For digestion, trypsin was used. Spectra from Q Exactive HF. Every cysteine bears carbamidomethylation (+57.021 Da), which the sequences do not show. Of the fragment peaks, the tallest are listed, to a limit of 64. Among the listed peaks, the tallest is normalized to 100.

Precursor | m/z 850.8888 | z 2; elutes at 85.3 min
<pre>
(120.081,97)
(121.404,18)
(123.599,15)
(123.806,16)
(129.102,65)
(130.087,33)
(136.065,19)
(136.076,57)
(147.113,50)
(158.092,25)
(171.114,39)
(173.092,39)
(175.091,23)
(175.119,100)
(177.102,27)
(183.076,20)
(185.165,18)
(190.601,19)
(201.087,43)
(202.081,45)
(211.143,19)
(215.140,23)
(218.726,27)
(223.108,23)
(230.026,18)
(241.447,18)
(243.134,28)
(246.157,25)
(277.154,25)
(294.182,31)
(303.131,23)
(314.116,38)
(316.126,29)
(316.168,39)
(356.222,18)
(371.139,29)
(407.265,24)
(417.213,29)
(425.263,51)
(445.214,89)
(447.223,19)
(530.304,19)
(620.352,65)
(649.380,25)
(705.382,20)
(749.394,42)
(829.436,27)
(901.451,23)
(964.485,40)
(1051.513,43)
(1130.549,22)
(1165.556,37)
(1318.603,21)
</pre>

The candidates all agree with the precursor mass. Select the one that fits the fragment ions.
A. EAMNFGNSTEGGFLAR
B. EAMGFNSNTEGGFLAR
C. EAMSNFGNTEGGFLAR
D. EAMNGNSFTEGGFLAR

Answer: B (EAMGFNSNTEGGFLAR).

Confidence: firm, 99%
Annotation: immonium F = 120.081, y1-NH3 = 158.092, a2 = 173.092, y1 = 175.119, b2-H2O = 183.076, b2 = 201.087, y2 = 246.157, internal SNT = 303.131, b3-H2O = 314.116, internal NSN = 316.126, b4-H2O = 371.139, y8-NH3++ = 417.213, y6 = 620.352, y7 = 749.394, y9 = 964.485, y10 = 1051.513, y11 = 1165.556